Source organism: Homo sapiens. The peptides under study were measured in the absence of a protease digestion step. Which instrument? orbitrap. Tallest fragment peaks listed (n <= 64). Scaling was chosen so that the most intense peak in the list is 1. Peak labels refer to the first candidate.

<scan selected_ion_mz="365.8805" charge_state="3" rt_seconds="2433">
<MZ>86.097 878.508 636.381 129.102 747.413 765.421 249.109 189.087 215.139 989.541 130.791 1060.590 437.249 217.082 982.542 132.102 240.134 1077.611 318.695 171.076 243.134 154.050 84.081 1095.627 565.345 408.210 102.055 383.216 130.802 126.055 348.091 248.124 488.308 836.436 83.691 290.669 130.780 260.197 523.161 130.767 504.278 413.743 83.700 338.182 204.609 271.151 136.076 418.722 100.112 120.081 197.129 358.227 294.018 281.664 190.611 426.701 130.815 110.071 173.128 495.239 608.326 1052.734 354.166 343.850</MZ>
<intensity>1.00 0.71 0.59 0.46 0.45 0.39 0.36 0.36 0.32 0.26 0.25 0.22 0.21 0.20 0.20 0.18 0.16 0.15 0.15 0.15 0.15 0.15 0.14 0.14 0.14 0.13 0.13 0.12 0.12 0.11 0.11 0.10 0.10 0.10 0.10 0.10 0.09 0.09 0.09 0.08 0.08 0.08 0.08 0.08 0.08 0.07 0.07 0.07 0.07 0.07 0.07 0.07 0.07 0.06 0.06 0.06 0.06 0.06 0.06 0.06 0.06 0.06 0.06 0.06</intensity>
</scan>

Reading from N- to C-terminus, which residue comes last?
Leucine or isoleucine [L/I].

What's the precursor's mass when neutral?
The neutral mass is 1094.620 Da, from (m/z − 1.00728) × 3.

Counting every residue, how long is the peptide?
The peptide has 9 residues.

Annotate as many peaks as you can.
y1 +L (132.102), y2 +K (260.197), y4 +VE (488.308), b2 +NR (271.151), b3 +H (408.210), b3 2+ (204.609), b4 +S (495.239), b4 2+ (248.124), b5 +L (608.326), b7 +VE (836.436), b7 2+ (418.722), parent (1095.627), K-NH3 immonium (84.081), L/I immonium (86.097), E immonium (102.055), H immonium (110.071)

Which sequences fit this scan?
#1 NRHSLVEKL	0.99
Likely co-fragmented peptide: SEIEAKVRY, 3+, precursor 365.53. Ions: b2 (217.082), y2 (338.182), y3 (437.249), y4 (565.345), y5 (636.381), y6 (765.421), y7 (878.508)